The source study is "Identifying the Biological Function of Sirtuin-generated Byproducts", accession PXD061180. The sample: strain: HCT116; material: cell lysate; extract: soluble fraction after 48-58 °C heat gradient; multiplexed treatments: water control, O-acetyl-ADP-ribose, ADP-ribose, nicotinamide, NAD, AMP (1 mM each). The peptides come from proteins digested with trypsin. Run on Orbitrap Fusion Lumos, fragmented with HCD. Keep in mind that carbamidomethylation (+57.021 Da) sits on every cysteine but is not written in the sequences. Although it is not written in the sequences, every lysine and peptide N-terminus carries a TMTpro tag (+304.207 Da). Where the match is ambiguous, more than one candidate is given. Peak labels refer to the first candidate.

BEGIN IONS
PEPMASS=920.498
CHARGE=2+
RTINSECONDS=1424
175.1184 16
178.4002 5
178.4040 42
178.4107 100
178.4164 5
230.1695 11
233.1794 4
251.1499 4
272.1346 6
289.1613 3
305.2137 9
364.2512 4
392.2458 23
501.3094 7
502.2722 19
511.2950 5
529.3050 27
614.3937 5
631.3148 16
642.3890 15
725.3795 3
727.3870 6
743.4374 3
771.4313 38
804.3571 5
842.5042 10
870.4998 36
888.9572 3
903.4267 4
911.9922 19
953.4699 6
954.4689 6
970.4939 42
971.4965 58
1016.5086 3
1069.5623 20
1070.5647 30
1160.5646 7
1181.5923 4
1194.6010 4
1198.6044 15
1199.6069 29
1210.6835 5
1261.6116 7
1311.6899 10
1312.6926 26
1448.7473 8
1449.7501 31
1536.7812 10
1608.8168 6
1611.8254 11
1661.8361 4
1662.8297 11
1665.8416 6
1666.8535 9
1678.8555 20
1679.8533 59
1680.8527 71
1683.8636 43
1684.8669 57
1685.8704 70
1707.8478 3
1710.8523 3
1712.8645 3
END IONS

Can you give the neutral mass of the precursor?
1838.981 Da, calculated as (m/z − 1.00728) × 2.

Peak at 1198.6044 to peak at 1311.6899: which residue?
gap=113.0855; residue=leucine or isoleucine (L/I); residue mass=113.0841

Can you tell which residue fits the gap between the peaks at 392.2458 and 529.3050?
Observed 137.0592, residue mass 137.0589, matched to histidine (H).

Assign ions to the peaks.
y1 (175.1184); y2 (289.1613); y4 (502.2722); y5 (631.3148); y8 (970.4939); y9 (1069.5623); y10 (1198.6044); y11 (1311.6899); y12 (1448.7473); b1 (392.2458); b2 (529.3050); b3 (642.3890); b4 (771.4313); b5 (870.4998); y2-NH3 (272.1346); y8-NH3 (953.4699); b2-H2O (511.2950); a1 (364.2512); a2 (501.3094); a3 (614.3937); a4 (743.4374); a5 (842.5042); cleaved tag (305.2137); y8-NH3 isotope (954.4689)

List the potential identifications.
#1 SHLEVPLEENVNR (very high)

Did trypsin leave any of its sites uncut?
None.